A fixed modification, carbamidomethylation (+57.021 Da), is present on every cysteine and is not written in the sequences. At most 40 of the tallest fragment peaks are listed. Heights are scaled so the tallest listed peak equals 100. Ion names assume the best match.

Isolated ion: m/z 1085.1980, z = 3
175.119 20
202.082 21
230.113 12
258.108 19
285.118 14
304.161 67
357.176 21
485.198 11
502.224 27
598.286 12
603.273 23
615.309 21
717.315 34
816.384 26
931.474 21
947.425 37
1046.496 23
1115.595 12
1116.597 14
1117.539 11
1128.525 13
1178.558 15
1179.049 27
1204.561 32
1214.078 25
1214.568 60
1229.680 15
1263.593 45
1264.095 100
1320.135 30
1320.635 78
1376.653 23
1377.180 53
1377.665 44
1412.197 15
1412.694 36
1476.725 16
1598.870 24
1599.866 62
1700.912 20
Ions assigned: 175.119 is y1 | 202.082 is b2 | 230.113 is internal TQ | 285.118 is b3-H2O | 304.161 is y2 | 485.198 is b5-NH3 | 502.224 is b5 | 598.286 is b6-NH3 | 603.273 is y5 | 615.309 is b6 | 717.315 is y6 | 816.384 is y7 | 947.425 is y8 | 1046.496 is y9 | 1117.539 is y10 | 1204.561 is y11 | 1263.593 is y23++ | 1264.095 is y23++ M+1 | 1320.135 is y24++ | 1320.635 is y24++ M+1 | 1412.197 is y26++ | 1412.694 is y26++ M+1
Sequence: NSTQALIVATTRPETFFGDSAVMVNPSDER
How sure: secure, 99%
Chemical formula: C139H221N39O49S; Mass error: +0.0 ppm; Explained intensity: 59%; Protein match: Valine--tRNA ligase (valS, A0AAI8QG67); Location: 213-242; Species: Helicobacter cinaedi; Observed mass: 3252.572 Da

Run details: The sample is from Helicobacter cinaedi CCUG 18818 = ATCC BAA-847. Sample details: strain: ATCC BAA-847. Proteins were subjected to digestion with trypsin. Analysis was carried out on Q Exactive HF.